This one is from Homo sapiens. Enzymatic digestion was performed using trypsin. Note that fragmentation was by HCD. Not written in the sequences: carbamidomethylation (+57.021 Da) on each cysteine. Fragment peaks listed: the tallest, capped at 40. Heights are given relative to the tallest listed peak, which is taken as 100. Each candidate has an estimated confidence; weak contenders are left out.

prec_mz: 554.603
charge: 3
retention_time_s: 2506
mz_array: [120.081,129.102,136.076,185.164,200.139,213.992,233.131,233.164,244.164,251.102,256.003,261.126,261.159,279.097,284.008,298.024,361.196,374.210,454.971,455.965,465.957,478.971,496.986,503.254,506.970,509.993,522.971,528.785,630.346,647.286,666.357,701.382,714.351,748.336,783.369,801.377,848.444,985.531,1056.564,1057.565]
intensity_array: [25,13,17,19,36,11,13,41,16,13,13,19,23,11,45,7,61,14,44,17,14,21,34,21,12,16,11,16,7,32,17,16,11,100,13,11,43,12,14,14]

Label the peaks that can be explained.
361.196 = y2, 647.286 = y5, 748.336 = y6, 261.126 = b2, 374.210 = b3, 503.254 = b4, 714.351 = b6, 801.377 = b7, 783.369 = b7-H2O, 233.131 = a2

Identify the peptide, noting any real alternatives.
M[+15.9949]LLEPNSITGNDWR, confident, 99%

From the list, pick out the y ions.
y2, y5 and y6.

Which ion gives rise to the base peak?
Identity of m/z 748.336: y6 - the last 6 residues (TGNDWR), charge 1+.